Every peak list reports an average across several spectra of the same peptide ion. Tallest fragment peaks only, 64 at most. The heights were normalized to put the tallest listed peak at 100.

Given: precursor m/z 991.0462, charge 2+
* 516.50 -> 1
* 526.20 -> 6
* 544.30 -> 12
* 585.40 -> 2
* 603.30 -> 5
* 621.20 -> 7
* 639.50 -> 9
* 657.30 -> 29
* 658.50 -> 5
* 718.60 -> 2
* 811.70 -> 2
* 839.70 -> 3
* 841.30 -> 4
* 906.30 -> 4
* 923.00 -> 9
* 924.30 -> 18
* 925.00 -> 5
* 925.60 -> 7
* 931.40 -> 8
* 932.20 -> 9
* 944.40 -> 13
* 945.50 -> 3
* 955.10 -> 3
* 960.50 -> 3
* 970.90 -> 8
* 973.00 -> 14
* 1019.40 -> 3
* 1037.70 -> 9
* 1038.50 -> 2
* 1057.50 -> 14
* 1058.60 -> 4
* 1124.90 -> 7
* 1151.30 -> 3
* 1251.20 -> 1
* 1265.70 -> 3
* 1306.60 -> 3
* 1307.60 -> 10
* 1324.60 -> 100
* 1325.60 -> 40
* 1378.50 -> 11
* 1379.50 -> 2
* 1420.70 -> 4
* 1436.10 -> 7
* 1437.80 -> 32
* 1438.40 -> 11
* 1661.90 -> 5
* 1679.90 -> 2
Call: TLSEILPGILNNLGPESLT - 99%
Molecular formula: C88H149N21O30
Share of listed intensity explained: 72%
Protein: Nascent polypeptide-associated complex subunit beta (btf3, Q92371)
Fragment assignments:
603.30  y6
944.40  y9
1057.50  y10
1324.60  y13
1437.80  y14
1679.90  y16
544.30  b5
657.30  b6
924.30  b9
1037.70  b10
1265.70  b12
1378.50  b13
585.40  y6-H2O
1306.60  y13-H2O
1307.60  y13-NH3
1420.70  y14-NH3
526.20  b5-H2O
639.50  b6-H2O
1019.40  b10-H2O
945.50  y9 13C
1038.50  b10 13C
1058.60  y10 13C
1325.60  y13 13C
1379.50  b13 13C

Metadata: The sample is from Schizosaccharomyces pombe. Peptides were fragmented with CID. The fragment scans are low resolution (about ±0.5 m/z).